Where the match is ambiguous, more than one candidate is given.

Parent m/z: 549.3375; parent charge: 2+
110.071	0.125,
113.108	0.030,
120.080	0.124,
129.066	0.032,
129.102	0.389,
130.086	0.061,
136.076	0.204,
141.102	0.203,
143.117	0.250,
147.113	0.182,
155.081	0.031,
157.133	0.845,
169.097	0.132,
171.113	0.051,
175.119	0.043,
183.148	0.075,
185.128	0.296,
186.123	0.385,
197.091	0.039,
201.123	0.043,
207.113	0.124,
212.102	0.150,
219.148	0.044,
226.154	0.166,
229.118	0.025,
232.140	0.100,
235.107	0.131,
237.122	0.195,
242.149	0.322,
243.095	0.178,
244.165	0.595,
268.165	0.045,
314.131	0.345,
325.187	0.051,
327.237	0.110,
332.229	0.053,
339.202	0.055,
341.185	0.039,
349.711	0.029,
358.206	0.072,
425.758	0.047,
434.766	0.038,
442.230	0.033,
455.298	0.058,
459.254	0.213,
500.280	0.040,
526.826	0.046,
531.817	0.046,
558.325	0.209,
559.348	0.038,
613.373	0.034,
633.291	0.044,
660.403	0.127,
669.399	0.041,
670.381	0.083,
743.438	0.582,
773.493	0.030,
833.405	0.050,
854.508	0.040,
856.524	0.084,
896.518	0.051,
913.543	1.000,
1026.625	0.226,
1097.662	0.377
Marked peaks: 129.102 [y1-18], 130.086 [y1-17], 143.117 [int(LG-28)], 147.113 [y1], 157.133 [a2], 171.113 [int(LG)], 185.128 [b2], 201.123 [int(VT)], 212.102 [int(NP)], 226.154 [y2-18], 242.149 [b3], 244.165 [y2], 341.185 [y3-17], 358.206 [y3], 442.230 [y4-17], 455.298 [int(GIK(+57.02)V)], 459.254 [y4], 500.280 [int(K(+57.02)VTN)], 558.325 [y5], 743.438 [y6], 854.508 [b8], 856.524 [y7], 896.518 [y8-17], 913.543 [y8], 1026.625 [y9], 1097.662 [p]
Call: ALGIK(+57.02)VTNPK
How sure: highly likely
Modified residues: carbamidomethylation on K5 | Formula: C49H88N14O14 | Calculated monoisotopic mass: 1096.6604 Da | Intensity explained: 64% | Observed mass: 1096.660 Da | Stretches of unproven order: none

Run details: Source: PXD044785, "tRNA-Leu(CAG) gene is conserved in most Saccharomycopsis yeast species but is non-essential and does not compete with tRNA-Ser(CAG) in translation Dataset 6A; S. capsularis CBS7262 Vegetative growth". The biological material was derived from Saccharomycopsis capsularis. Sample details: strain: CBS7262; material: cells; time: vegetative growth, 3 days; medium: YPD agar. Protease: trypsin. The spectra were recorded on Q Exactive. Note that fragments of known charge are reported as if singly charged.